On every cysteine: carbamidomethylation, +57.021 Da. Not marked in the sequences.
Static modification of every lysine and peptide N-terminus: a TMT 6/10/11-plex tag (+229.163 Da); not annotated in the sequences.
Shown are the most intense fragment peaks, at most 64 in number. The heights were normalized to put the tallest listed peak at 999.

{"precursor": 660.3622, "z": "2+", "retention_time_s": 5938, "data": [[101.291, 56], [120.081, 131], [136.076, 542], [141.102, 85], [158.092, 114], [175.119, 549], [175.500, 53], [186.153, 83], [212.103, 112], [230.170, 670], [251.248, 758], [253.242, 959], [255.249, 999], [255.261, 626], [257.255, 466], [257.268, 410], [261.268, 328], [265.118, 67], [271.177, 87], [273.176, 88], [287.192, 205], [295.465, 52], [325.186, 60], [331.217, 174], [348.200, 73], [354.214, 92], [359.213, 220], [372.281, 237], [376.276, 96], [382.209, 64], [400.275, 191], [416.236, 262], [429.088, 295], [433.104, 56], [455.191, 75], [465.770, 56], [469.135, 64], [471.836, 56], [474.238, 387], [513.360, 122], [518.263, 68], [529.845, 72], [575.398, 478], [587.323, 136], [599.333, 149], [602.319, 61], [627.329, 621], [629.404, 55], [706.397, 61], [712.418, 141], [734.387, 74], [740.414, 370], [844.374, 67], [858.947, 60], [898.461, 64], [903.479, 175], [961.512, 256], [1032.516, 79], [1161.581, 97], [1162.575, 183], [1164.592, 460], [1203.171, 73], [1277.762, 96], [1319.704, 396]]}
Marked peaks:
175.119  y1
961.512  y8
359.213  b1
416.236  b2
627.329  b4
740.414  b5
903.479  b6
1032.516  b7
158.092  y1-17
271.177  y2-17
331.217  a1
599.333  a4
712.418  a5
325.186  internal-PNI
382.209  internal-GPNI
136.076  imm. Y
230.170  cleaved tag
Ranking:
1. EGPNIYELR, near certain
Modifications: only the fixed ones
Formula: C56[13C]4H95N14[15N]O18
Share of listed intensity explained: 32%
Backbone bonds with an ion: 7 of 8
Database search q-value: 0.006
Protein: Nipsnap homolog 2 (A0A3Q2DW47)
Protein positions: 181-189
Precursor neutral mass: 1318.710 Da
Residues the ladder does not order: P3-N4

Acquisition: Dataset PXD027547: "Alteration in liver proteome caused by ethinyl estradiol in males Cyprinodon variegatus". The sample was sourced from Cyprinodon variegatus. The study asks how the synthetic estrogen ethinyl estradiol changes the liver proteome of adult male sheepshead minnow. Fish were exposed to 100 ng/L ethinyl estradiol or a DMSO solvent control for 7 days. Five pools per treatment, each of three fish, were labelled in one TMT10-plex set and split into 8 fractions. Sample conditions: run type: fraction series; material: liver; sex: male; TMT mix: 5 ethinyl estradiol 100 ng/L pools and 5 solvent control (DMSO) pools; time: 7 days exposure. Digestion was done with trypsin. Spectra from LTQ Orbitrap Elite.